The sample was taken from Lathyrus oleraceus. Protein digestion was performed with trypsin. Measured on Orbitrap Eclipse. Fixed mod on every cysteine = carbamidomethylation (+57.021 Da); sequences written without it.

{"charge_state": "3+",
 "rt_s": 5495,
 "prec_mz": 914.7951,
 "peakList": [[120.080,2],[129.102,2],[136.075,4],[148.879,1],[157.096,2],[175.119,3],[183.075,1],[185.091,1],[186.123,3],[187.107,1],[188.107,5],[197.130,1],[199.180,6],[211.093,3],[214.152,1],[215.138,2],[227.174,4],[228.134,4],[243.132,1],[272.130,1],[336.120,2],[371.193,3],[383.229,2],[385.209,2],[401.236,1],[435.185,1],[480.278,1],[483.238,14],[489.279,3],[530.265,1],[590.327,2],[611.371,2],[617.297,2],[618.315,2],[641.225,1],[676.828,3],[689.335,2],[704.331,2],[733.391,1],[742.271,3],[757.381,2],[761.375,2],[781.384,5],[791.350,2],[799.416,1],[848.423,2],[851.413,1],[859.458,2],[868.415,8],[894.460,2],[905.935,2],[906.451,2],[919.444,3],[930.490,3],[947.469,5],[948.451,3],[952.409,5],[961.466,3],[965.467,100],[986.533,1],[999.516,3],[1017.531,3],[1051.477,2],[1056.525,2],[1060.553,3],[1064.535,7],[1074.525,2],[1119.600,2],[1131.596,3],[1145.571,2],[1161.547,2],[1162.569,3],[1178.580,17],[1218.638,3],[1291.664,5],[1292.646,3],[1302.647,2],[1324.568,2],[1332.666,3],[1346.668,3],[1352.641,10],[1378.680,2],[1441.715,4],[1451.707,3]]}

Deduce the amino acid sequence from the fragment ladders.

For the precursor at m/z 914.7951 in charge state 3+, the neutral mass is 2741.363 Da.

y series, read from the C-terminus, beginning at water plus a proton (19.018):
y1 175.119: +156.101 = R
y ion 489.279: +314.160 = a mass that would fit K + W
y ion 618.315: +129.036 = E
y ion 781.384: +163.069 = Y
y ion 868.415: +87.031 = S
y ion 965.467: +97.052 = P
y ion 1064.535: +99.068 = V
y ion 1178.580: +114.045 = N
y ion 1291.664: +113.084 = L/I
The last y ion falls 1450.71 short of MH+, which corresponds to a stretch of undetermined residues

b series read N-terminus first; origin at a proton (1.007):
b2 227.174: +226.167 = a mass that would fit L/I + L/I
b4 401.236: +174.062 = a mass that would fit S + S
b6 611.371: +210.135 = a mass that would fit L/I + P
b8 859.458: +248.087 = a mass that would fit M(+15.99) + T
b9 930.490: +71.032 = A
b10 1017.531: +87.041 = S
b ion 1352.641: +335.110 = a stretch of undetermined residues
b ion 1451.707: +99.066 = V

These singly charged ions give only part of the sequence: [226.167][174.062][210.135][248.087]AS[335.110]VLNVPSYE[314.160]R. Each L may be isoleucine.

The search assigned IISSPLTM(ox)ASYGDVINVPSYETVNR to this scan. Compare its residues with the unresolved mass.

The gap of 226.167 is II, calculated 226.168.
The gap of 174.062 is SS, calculated 174.064.
The gap of 210.135 is PL, calculated 210.137.
The gap of 248.087 is TM(ox), calculated 248.083.
The gap of 335.110 is YGD, calculated 335.112.
The gap of 314.160 is TVN, calculated 314.159.
The whole peptide comes to 2741.358 Da, against 2741.363 measured.

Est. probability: 0.99
Explained peaks: 175.119 = y1 | 489.279 = y4 | 618.315 = y5 | 781.384 = y6 | 868.415 = y7 | 965.467 = y8 | 483.238 = y8 2+ | 1064.535 = y9 | 1178.580 = y10 | 1291.664 = y11 | 227.174 = b2 | 401.236 = b4 | 611.371 = b6 | 859.458 = b8 | 930.490 = b9 | 1017.531 = b10 | 1352.641 = b13 | 1451.707 = b14 | 948.451 = y8-NH3 | 1161.547 = y10-NH3 | 383.229 = b4-H2O | 480.278 = b5-H2O | 999.516 = b10-H2O | 1162.569 = b11-H2O | 199.180 = a2 | 157.096 = internal SP-CO | 185.091 = internal SP | 197.130 = internal VP | 215.138 = internal LT | 228.134 = internal IN | 336.120 = internal YGD | 385.209 = internal ISSP | 435.185 = internal YGDV | 530.265 = internal PLTM(ox)A | 617.297 = internal PLTM(ox)AS | 136.075 = immonium Y